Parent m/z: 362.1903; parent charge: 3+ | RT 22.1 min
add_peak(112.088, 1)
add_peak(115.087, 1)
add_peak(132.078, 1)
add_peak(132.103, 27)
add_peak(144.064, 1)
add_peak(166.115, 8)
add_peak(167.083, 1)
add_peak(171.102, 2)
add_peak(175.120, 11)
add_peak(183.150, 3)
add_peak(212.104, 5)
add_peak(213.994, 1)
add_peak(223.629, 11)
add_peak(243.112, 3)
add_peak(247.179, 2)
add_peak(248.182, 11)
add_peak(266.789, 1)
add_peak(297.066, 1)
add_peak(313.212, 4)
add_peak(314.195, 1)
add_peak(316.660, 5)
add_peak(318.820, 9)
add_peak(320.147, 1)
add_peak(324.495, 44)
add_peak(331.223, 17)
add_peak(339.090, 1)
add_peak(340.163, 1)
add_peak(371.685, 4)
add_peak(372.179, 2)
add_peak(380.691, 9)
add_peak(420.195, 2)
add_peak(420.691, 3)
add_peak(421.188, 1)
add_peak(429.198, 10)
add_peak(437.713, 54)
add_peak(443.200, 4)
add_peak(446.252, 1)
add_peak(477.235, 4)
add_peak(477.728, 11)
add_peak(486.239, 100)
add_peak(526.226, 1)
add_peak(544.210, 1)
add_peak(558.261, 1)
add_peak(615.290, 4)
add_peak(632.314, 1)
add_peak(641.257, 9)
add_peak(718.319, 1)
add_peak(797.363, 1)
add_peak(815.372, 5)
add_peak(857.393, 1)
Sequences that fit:
- LPNQGEDRR	0.99
PTMs: none | Chemical formula: C43H73N17O16 | Protein match: Mitochondrial genome maintenance exonuclease 1 (MGME1, Q9BQP7) | Protein's organism: Homo sapiens | Order not fixed by the main ion series: G5-E6
Peak assignments: [(112.088, "immonium R-17"), (166.115, "y2^2+"), (175.120, "y1"), (183.150, "a2"), (212.104, "internal PN"), (223.629, "y3^2+"), (243.112, "internal NQ"), (313.212, "y2-18"), (314.195, "y2-17"), (316.660, "y5^2+"), (324.495, "y8^3+"), (331.223, "y2"), (340.163, "internal PNQ"), (371.685, "y6-18^2+"), (372.179, "y6-17^2+"), (380.691, "y6^2+"), (429.198, "y7-17^2+"), (437.713, "y7^2+"), (446.252, "y3"), (477.235, "y8-18^2+"), (477.728, "y8-17^2+"), (486.239, "y8^2+"), (526.226, "internal PNQGE"), (615.290, "y5-17"), (632.314, "y5"), (641.257, "internal PNQGED"), (857.393, "y7-17")]

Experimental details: The sample material stems from Homo sapiens. Peptides were generated by digestion with trypsin. The fragments were produced by HCD.